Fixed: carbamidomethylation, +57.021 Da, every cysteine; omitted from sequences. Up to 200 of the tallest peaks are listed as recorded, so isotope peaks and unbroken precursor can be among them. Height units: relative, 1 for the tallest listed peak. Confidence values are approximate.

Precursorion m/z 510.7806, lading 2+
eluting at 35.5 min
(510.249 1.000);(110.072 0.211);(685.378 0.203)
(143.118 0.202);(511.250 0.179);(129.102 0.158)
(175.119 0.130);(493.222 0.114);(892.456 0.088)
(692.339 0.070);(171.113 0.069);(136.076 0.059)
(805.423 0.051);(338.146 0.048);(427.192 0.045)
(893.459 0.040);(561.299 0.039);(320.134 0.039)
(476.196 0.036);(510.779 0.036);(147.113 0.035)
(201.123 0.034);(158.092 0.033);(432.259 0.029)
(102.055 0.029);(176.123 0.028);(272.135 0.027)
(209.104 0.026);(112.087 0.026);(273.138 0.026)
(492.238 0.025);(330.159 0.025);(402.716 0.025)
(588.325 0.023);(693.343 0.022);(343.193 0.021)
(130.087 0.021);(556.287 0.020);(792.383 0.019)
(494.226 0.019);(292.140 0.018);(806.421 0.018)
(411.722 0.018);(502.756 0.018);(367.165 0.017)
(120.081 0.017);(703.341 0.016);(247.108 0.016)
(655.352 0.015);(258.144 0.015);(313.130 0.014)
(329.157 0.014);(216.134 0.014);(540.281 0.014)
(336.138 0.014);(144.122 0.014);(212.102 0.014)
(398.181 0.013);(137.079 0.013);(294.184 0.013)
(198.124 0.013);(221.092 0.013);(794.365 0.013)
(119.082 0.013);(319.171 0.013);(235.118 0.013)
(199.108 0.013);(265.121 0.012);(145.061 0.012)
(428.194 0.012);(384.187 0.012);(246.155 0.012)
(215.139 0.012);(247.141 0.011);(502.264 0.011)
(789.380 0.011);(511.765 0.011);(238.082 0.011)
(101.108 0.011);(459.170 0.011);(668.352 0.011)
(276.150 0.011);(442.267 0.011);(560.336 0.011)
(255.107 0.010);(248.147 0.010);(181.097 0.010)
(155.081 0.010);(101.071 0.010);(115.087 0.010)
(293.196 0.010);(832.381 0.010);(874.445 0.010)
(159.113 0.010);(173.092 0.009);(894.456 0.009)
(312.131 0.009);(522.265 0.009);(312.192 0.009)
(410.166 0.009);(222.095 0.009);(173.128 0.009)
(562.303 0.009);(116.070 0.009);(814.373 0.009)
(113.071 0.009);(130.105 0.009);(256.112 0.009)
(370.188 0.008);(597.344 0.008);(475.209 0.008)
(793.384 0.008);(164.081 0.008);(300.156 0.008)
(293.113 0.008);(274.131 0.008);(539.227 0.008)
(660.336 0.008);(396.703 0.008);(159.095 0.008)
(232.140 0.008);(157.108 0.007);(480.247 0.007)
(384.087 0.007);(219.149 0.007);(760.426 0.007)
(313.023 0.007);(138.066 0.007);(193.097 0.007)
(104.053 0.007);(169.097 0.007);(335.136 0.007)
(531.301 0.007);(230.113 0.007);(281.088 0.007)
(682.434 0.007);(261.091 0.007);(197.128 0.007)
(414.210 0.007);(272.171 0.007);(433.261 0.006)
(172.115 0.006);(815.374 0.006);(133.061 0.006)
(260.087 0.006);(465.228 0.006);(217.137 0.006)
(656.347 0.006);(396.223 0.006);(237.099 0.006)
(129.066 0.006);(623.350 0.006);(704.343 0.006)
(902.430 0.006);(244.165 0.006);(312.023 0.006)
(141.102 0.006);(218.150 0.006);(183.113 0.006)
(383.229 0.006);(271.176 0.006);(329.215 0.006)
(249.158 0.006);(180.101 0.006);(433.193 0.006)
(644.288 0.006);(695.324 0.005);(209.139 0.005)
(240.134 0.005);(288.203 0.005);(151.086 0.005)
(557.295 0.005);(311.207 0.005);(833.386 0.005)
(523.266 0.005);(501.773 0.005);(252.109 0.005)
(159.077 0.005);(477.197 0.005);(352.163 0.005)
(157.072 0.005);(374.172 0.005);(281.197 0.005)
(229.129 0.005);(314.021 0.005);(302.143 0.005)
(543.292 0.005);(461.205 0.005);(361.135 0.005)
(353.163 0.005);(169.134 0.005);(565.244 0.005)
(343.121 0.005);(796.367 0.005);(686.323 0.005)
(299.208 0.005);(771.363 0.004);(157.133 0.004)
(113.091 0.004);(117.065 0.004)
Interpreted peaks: y1 +R = 175.12 | y2 +G = 232.14 | y3 +S = 319.17 | y4 +L = 432.26 | y5 +E = 561.30 | y6 +M = 692.34 | y7 +I = 805.42 | y8 +S = 892.46 | b2 +KS = 216.13 | b3 +I = 329.22 | y1-H2O = 157.11 | y1-NH3 = 158.09 | y3-NH3 = 302.14 | y5-H2O = 543.29 | y8-H2O = 874.45 | b2-H2O = 198.12 | b2-NH3 = 199.11 | b3-H2O = 311.21 | b3-NH3 = 312.19 | a1 = 101.11 | parent-H2O++ = 501.77 | parent-NH3++ = 502.26 | parent++ = 510.78 | E immonium = 102.06 | M immonium = 104.05 | R-NH3 immonium = 112.09 | R-NH3 immonium isotope = 113.09 | y1-NH3 isotope = 159.10 | y1 isotope = 176.12 | y4 isotope = 433.26 | y5 isotope = 562.30 | y6 isotope = 693.34 | y7 isotope = 806.42 | y8 isotope = 893.46 | y8 2nd isotope = 894.46
Peptide candidates:
1) KSIMELSGR	likely
2) KSLMELSGR	long shot
I/L variants: identical fragment masses.
Observed mass: 1019.547 Da

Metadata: Protein digestion was performed with trypsin. Acquisition details: instrument Q Exactive HF, fragmentation HCD.